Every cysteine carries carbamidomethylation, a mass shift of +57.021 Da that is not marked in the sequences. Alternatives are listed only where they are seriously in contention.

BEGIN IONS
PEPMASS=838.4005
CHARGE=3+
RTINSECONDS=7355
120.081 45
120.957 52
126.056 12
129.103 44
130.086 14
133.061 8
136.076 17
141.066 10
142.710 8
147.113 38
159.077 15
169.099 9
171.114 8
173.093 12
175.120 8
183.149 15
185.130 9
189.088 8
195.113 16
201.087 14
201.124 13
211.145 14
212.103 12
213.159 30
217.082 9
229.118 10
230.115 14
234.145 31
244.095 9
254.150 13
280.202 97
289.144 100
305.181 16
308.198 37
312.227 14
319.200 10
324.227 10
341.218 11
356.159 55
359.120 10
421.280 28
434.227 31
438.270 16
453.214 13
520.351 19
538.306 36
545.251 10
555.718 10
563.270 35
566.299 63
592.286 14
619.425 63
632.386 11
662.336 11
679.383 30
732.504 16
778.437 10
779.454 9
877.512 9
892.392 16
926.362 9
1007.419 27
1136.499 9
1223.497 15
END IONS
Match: (pyro)-QFPPILVVLASAASEDDDVEEASK
Probability: 0.90
Explained intensity: 48%; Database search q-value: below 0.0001; Protein's organism: Felis catus; Order not shown by the fragments: Q1-P3, L9-A13, S14-E15
Labelled peaks:
120.081 → immonium F
129.103 → y1-H2O
130.086 → y1-NH3
147.113 → y1
212.103 → int ASA-H2O
230.115 → int ASA
234.145 → y2
305.181 → y3
308.198 → int PPI
312.227 → int LVV
324.227 → int PIL
356.159 → b3
421.280 → int PPIL
434.227 → y4
453.214 → b4
520.351 → int PPILV
538.306 → a5
563.270 → y5
566.299 → b5
662.336 → y6
679.383 → b6
877.512 → b8
892.392 → y8
1007.419 → y9
1223.497 → y11

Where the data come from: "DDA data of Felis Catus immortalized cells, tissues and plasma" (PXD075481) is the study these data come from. Sampled organism(s): Felis catus. Peptides were produced with trypsin as the protease. Fragmentation was carried out by HCD, with Q Exactive HF as the instrument.